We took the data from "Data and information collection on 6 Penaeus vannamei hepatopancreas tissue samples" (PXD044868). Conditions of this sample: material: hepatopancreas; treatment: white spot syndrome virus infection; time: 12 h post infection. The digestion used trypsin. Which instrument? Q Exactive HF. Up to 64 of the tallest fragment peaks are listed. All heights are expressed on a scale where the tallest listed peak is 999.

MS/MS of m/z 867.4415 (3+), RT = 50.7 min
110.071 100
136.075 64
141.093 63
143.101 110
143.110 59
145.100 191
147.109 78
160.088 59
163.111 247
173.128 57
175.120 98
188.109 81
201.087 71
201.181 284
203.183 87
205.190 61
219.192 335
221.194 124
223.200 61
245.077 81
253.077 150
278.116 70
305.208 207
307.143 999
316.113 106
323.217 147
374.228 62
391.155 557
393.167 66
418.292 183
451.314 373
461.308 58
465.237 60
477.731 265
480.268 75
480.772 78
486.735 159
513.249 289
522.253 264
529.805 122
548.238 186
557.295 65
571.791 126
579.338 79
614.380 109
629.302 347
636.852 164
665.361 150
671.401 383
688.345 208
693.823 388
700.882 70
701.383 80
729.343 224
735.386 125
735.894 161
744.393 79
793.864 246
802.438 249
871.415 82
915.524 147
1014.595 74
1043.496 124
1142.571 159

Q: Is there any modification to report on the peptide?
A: Yes (an iTRAQ 8-plex tag on the N-terminus and an iTRAQ 8-plex tag on K18).

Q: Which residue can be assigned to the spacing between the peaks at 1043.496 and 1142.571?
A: The residue mass of valine (V) is 99.068, which matches the gap of 99.075.

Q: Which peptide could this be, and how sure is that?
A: (itraq8)-HDDAQTAVDEAEVIMGYK(itraq8) (0.99)

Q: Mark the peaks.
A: 110.071: imm. H, 136.075: imm. Y, 316.113: DEA internal, 451.314: y1, 477.731: b6-H2O²⁺, 486.735: b6²⁺, 513.249: b7-H2O²⁺, 522.253: b7²⁺, 557.295: b2, 571.791: b8²⁺, 614.380: y2, 629.302: b9²⁺, 671.401: y3, 693.823: b10²⁺, 729.343: b11²⁺, 793.864: b12²⁺, 802.438: y4, 871.415: b5, 915.524: y5, 1014.595: y6, 1043.496: b7, 1142.571: b8

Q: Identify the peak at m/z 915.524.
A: mz=915.524; ion=y5; description=the last 5 residues (IMGYK), charge 1+